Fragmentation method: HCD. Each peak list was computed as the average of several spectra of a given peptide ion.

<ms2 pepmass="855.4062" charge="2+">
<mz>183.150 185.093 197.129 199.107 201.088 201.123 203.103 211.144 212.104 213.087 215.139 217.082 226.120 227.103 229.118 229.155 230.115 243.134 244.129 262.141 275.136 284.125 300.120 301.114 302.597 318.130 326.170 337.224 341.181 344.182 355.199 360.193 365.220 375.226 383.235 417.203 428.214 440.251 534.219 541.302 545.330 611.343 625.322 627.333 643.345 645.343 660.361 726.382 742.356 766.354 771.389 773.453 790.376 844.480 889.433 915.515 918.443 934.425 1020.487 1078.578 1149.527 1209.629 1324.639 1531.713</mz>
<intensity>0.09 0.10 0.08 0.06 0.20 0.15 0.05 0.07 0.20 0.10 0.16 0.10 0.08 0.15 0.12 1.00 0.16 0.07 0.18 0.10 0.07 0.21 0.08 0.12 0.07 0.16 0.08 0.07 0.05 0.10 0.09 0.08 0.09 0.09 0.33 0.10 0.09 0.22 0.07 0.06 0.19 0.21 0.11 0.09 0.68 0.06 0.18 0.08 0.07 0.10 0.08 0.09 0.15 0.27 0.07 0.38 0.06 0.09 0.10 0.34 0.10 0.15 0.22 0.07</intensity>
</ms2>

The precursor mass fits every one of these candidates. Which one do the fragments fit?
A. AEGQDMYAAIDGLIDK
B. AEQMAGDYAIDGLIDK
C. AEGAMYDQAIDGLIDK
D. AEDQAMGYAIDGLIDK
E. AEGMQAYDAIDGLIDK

Best fit: A

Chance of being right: 99%
Annotation: 201.09 -> b2 | 230.12 -> a3 | 244.13 -> y2-H2O | 262.14 -> y2 | 301.11 -> int(GQD) | 375.23 -> y3 | 545.33 -> y5 | 643.35 -> y6-NH3 | 660.36 -> y6 | 773.45 -> y7 | 844.48 -> y8 | 915.52 -> y9 | 1078.58 -> y10 | 1209.63 -> y11 | 1324.64 -> y12